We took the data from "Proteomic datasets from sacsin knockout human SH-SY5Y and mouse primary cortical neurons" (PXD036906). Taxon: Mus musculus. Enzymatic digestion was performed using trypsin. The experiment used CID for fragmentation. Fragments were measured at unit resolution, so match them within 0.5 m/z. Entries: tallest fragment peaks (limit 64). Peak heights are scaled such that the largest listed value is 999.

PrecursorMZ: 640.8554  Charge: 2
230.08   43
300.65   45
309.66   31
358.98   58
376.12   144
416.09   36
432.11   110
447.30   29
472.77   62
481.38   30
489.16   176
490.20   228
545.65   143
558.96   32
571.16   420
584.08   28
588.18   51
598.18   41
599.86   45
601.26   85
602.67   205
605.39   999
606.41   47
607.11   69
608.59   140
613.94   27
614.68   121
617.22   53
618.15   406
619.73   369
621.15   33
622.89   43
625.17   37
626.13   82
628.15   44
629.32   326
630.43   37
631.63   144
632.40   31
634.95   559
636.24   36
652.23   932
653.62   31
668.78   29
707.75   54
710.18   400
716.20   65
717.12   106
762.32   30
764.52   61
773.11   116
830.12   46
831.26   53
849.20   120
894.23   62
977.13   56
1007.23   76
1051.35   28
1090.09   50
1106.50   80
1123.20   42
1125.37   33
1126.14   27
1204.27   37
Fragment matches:
y5	571.16
y7 +YD	849.20
b2 +(tmt)-SD	432.11
b4 +YD	710.18
b6 +IA	894.23
b7 +L	1007.23
b8 +V	1106.50
y7-H2O	831.26
prec-H2O^2	631.63
Peptide call: (tmt)-SDYDIALVR
Confidence: 90%
PTMs: a TMT 6/10/11-plex tag on the N-terminus
Calculated monoisotopic mass: 1279.6975 Da
Error: -1.0 ppm
Share of listed intensity explained: 18%
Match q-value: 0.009
Order not fixed by the main ion series: S1-D2, Y3-D4, I5-A6